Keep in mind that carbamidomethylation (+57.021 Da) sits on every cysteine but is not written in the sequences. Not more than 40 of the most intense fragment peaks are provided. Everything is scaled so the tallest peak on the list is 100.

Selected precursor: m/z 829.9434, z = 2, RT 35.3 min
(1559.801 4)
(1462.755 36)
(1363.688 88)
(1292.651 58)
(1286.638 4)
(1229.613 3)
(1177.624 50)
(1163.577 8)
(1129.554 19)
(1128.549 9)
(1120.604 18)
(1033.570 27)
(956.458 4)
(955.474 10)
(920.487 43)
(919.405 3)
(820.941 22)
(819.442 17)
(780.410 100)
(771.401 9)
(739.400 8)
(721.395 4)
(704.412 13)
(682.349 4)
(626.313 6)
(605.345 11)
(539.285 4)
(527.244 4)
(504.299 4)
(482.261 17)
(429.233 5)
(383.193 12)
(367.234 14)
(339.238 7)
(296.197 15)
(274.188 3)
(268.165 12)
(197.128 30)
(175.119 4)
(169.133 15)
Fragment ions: 169.13 -> a2, 175.12 -> y1, 197.13 -> b2, 268.17 -> int(PVA), 274.19 -> y2, 296.20 -> b3, 339.24 -> a4, 367.23 -> b4, 383.19 -> int(PVAD), 429.23 -> int(LTDV), 482.26 -> b5, 504.30 -> y4, 527.24 -> int(PVADGS), 539.29 -> b6, 605.35 -> y5, 626.31 -> b7, 682.35 -> y13++, 704.41 -> y6, 721.40 -> b8-H2O, 739.40 -> b8, 771.40 -> y15-H2O++, 780.41 -> y15++, 819.44 -> y7, 820.94 -> precursor-H2O++, 920.49 -> y8, 955.47 -> b10, 1033.57 -> y9, 1120.60 -> y10, 1177.62 -> y11, 1286.64 -> b13, 1292.65 -> y12, 1363.69 -> y13, 1462.76 -> y14, 1559.80 -> y15
Top candidate: VPVADGSLTDVTMVVR
Posterior probability: 99%
Modified residues: none
Calculated monoisotopic mass: 1657.8709 Da
Precursor error: +0.8 ppm
Bond coverage: 15 of 15
Protein: Glyceraldehyde-3-phosphate dehydrogenase 2 (gap2, A0A0D8FX59)
Location: 235-250
Protein's organism: Ferrimicrobium acidiphilum
Precursor neutral mass: 1657.872 Da
Order not fixed by the main ion series: none

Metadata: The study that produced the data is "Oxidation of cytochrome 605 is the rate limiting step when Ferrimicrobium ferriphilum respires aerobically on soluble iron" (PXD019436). The specimen is from Ferrimicrobium acidiphilum DSM 19497. Sample conditions: strain: DSM 19497; material: cells. Proteolysis was carried out with trypsin. Peptides were fragmented with HCD and the spectra were recorded on Orbitrap Fusion.